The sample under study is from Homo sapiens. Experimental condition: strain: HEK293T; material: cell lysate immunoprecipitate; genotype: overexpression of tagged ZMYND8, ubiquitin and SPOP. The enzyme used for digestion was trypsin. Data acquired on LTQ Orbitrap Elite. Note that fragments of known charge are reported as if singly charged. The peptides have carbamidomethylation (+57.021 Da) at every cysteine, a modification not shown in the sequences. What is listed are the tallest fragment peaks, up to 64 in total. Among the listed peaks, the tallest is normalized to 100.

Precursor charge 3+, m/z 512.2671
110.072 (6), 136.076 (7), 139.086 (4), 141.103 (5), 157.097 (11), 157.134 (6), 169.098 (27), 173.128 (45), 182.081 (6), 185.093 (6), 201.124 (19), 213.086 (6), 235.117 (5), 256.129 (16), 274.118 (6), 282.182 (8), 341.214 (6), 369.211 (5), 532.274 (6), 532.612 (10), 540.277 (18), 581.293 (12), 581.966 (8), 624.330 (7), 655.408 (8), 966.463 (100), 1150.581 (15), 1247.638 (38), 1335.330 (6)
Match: SLSPALPAEHLEDR
Posterior probability: 0.90
Could also be: n/a
Modifications: none
Mass error: +0.5 ppm
Cleavages seen: 6 of 13
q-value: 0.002
From protein: Putative RNA-binding protein 15B (RBM15B, Q8NDT2)
Residues: 145-158
Species: Homo sapiens
Peptide ends: one end was not made by the enzyme
Stretches of unproven order: S1-L2, P7-H10, L11-R14
Ions assigned:
966.463 → y8
173.128 → a2
1247.638 → y11
169.098 → int. PA
201.124 → b2
540.277 → y9²⁺
256.129 → int. SPA
1150.581 → y10
157.097 → int. SP-CO
282.182 → int. PAL
624.330 → y11²⁺
532.274 → y4
185.093 → int. SP
110.072 → Imm-H
141.103 → int. PA-CO
369.211 → int. LSPA